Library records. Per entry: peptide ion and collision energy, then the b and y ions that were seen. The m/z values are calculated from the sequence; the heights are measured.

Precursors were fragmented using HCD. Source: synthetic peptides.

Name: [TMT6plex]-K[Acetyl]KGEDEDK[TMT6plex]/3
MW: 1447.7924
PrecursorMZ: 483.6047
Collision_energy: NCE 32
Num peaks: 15
264.689 16 b2^2
293.200 32 b3^2
357.721 24 b4^2
376.276 100 y1
415.234 24 b5^2
479.756 7 b6^2
491.303 71 y2
528.371 37 b2
537.269 4 b7^2
585.392 9 b3
620.345 39 y3
714.435 10 b4
735.372 50 y4
829.462 4 b5
921.436 10 y6

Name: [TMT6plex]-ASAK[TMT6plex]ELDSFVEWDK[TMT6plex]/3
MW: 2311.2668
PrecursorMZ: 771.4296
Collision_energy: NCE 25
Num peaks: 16
376.276 38 y1
473.292 14 b5^2
491.303 10 y2
529.834 10 b6^2
587.348 100 b7^2
630.864 10 b8^2
677.382 19 y3
704.398 24 b9^2
753.932 38 b10^2
806.425 24 y4
818.453 48 b11^2
905.493 10 y5
911.493 10 b12^2
969.006 48 b13^2
1006.541 5 y13^2
1139.593 38 y7

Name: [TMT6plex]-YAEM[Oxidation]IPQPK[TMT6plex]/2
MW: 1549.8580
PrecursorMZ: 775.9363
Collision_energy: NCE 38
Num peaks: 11
376.276 7 y1
393.234 22 b1
464.271 15 b2
473.328 100 y2
593.313 29 b3
601.387 2 y3
698.440 46 y4
740.349 12 b4
811.524 3 y5
853.433 4 b5
1078.544 1 b7

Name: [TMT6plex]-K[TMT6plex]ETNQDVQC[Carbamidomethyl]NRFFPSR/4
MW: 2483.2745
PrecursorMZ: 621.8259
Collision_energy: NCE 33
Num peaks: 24
175.119 37 y1
180.106 2 y3^2
262.151 2 y2
294.218 9 b1^2
358.739 17 b2^2
359.204 13 y3
409.263 8 b3^2
462.246 3 y7^2
466.284 13 b4^2
506.272 9 y4
530.314 10 b5^2
587.827 100 b6^2
611.321 33 b11^3
637.361 20 b7^2
653.341 16 y5
655.825 62 y10^2
660.344 14 b12^3
701.391 14 b8^2
709.367 19 b13^3
713.338 7 y11^2
770.728 24 b15^3
834.389 5 y13^2
884.913 8 y14^2
949.434 4 y15^2

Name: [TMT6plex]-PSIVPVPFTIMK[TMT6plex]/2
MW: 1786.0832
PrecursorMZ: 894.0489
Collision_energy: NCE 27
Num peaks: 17
376.276 13 y1
414.255 7 b2
483.288 1 y6^2
507.316 11 y2
527.339 35 b3
620.400 3 y3
626.407 100 b4
721.448 3 y4
723.460 2 b5
822.529 21 b6
965.569 24 y6
1064.638 1 y7
1161.690 59 y8
1167.698 2 b9
1260.759 13 y9
1280.782 2 b10
1411.822 2 b11

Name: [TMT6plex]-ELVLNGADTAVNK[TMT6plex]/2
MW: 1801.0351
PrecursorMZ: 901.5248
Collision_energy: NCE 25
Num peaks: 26
359.213 39 b1
376.276 26 y1
472.297 54 b2
490.319 49 y2
571.365 100 b3
589.387 19 y3
616.346 2 y10^2
660.424 16 y4
684.449 70 b4
722.422 3 y12^2
761.472 74 y5
798.492 46 b5
855.514 15 b6
876.499 24 y6
926.551 22 b7
947.536 16 y7
1004.557 56 y8
1041.578 62 b8
1118.600 63 y9
1142.625 10 b9
1213.663 16 b10
1231.684 70 y10
1312.731 25 b11
1330.753 27 y11
1426.774 12 b12
1443.837 20 y12

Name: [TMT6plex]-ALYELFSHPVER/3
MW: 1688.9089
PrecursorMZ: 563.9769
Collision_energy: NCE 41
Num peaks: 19
175.119 31 y1
250.645 4 y4^2
301.207 21 b1
304.162 5 y2
319.174 5 y5^2
362.690 1 y6^2
403.230 7 y3
414.291 44 b2
500.283 100 y4
577.355 42 b3
637.342 13 y5
706.397 93 b4
724.374 22 y6
819.481 33 b5
871.442 12 y7
966.550 8 b6
984.526 3 y8
1053.582 3 b7
1113.569 2 y9

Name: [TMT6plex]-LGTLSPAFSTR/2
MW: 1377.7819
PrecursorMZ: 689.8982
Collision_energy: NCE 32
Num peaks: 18
175.119 38 y1
276.167 5 y2
343.254 54 b1
363.199 6 y3
400.276 17 b2
501.323 26 b3
510.267 3 y4
614.407 29 b4
678.357 31 y6
701.440 67 b5
765.389 30 y7
869.529 46 b7
878.473 23 y8
979.521 16 y9
1016.598 24 b8
1036.542 100 y10
1103.630 15 b9
1204.677 18 b10

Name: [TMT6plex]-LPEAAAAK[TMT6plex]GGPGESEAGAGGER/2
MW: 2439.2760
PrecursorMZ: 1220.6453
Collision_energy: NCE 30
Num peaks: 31
175.119 14 y1
343.254 61 b1
418.204 6 y4
546.263 5 y6
569.350 12 b3
617.300 17 y7
640.387 8 b4
711.424 11 b5
746.343 3 y8
782.461 7 b6
804.461 2 b13^2
829.918 4 y16^2
833.375 15 y9
853.498 10 b7
900.956 4 y18^2
936.474 14 y19^2
962.417 2 y10
1049.522 100 y21^2
1116.492 12 y12
1133.589 7 b21^2
1210.756 17 b8
1230.535 25 y14
1267.777 6 b9
1324.799 7 b10
1587.792 4 y15
1607.916 8 b13
1658.830 3 y16
1729.867 4 y17
1800.904 4 y18
1823.990 3 b15
1871.941 3 y19

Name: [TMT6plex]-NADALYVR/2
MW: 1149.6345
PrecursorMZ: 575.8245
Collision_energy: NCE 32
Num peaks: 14
175.119 74 y1
274.187 4 y2
344.213 15 b1
415.250 7 b2
437.251 5 y3
530.277 86 b3
550.335 3 y4
601.314 48 b4
621.372 90 y5
714.398 100 b5
736.399 9 y6
807.436 17 y7
877.462 70 b6
976.530 29 b7

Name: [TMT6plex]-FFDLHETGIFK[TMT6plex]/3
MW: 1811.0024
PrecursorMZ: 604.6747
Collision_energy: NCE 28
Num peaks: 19
376.276 55 y1
397.752 1 y5^2
445.242 73 b5^2
509.763 100 b6^2
523.344 93 y2
530.803 15 y7^2
560.287 57 b7^2
587.345 61 y8^2
588.798 75 b8^2
636.428 20 y3
639.334 88 b3
645.340 34 b9^2
693.450 59 y4
718.874 5 b10^2
752.418 51 b4
794.497 62 y5
889.477 8 b5
923.540 30 y6
1018.520 2 b6